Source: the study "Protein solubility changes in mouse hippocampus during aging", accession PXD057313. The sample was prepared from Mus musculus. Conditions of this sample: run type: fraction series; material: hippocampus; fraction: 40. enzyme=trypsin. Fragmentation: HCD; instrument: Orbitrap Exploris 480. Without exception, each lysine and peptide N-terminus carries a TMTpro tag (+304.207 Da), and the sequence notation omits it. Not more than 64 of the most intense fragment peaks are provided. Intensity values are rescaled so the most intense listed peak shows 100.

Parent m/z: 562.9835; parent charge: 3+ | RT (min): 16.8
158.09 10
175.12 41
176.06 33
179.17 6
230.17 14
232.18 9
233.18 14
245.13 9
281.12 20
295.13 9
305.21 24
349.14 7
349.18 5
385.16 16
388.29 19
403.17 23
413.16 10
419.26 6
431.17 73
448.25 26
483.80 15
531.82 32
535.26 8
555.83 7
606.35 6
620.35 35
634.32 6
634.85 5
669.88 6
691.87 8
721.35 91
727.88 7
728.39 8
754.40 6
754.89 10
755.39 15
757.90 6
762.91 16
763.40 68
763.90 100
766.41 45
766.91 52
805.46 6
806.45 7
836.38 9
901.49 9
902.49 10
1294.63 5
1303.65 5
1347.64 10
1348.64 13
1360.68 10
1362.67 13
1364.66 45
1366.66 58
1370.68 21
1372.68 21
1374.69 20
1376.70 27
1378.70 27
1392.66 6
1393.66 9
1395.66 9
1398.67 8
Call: NKDSGEVSSR
Confidence: high
Formula: C57[13C]14H121N17[15N]4O25 | Calculated monoisotopic mass: 1685.9194 Da | Backbone bonds with an ion: 8 of 9 | Source protein: Calcium uptake protein 1, mitochondrial (Micu1, Q8VCX5) | Precursor neutral mass: 1685.929 Da | Residues whose order the peaks leave open: none
Ions assigned: 158.09 [y1-NH3]; 175.12 [y1]; 245.13 [y2-NH3]; 305.21 [intact tag]; 349.18 [y3]; 419.26 [b1]; 448.25 [y4]; 483.80 [b3^2]; 555.83 [b5^2]; 620.35 [b6^2]; 634.32 [y6]; 634.85 [y9^2]; 669.88 [b7^2]; 721.35 [y7]; 836.38 [y8]